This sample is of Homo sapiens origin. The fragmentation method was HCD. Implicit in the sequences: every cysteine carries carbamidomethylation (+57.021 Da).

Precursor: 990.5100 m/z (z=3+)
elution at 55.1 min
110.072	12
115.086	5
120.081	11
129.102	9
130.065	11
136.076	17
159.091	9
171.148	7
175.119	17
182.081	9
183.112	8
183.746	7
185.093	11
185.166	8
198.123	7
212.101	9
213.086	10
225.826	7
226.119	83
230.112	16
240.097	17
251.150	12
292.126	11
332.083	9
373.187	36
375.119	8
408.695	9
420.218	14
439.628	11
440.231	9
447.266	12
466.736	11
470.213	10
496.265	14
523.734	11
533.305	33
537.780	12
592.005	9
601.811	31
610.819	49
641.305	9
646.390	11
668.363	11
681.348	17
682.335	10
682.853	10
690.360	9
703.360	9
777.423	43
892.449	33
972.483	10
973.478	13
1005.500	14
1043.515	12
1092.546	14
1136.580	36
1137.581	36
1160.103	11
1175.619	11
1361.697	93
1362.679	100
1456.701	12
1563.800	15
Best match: TLKGHNGWVTQIATTPQFPDMILSASR
Posterior probability: 0.90
Other possibilities: none found
Calculated mass: 2968.5229 Da; Mass error: -5.0 ppm; Explained intensity: 40%; Bond coverage: 11 of 26; Source protein: Small ribosomal subunit protein RACK1 (RACK1, P63244)
Identified fragments: 175.119 y1 +R; 420.218 y4 +SAS; 533.305 y5 +L; 646.390 y6 +I; 777.423 y7 +M; 892.449 y8 +D; 1136.580 y10 +FP; 1361.697 y12 +PQ; 681.348 y12++; 1563.800 y14 +TT; 1160.103 y21++; 668.363 b12++; 972.483 y9-NH3; 690.360 b7-H2O; 373.187 int. PQF; 110.072 Imm-H; 120.081 Imm-F; 159.091 Imm-W; 1137.581 y10 M+1